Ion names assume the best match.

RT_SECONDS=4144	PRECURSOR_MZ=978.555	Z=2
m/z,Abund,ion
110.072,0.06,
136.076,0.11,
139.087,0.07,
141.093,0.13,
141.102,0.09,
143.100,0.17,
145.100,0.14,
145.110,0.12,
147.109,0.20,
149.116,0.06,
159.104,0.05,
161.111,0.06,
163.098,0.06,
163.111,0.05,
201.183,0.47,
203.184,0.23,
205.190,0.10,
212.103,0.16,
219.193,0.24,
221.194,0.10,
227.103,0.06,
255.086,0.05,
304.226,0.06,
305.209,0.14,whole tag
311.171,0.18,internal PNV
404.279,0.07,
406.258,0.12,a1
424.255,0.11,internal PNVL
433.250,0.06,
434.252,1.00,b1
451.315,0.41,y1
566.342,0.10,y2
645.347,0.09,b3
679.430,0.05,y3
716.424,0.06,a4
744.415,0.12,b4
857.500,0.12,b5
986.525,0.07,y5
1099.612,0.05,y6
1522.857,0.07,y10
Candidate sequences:
* (+304.21)-EPNVLIC(+57.02)FIDK(+304.21) (prob. 99%)
Chemical formula: C75[13C]14H146N20[15N]2O24S | Calculated monoisotopic mass: 1955.1011 Da | Matched intensity: 47% | Backbone bonds with an ion: 8 of 10 | Protein: HLA class II histocompatibility antigen, DR alpha chain (HLA-DRA, P01903) | Taxon: Homo sapiens | Neutral mass: 1955.095 Da | Order taken from the database: P2-N3, C7-F8

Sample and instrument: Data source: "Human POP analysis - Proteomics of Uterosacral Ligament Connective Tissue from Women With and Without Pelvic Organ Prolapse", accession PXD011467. Sample source (organism): Homo sapiens. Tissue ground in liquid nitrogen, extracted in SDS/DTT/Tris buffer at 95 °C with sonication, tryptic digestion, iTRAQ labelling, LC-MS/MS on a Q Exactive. Recorded for this sample: material: uterosacral ligament connective tissue. Peptides were generated by digestion with trypsin. Mass spectrometer used: Q Exactive.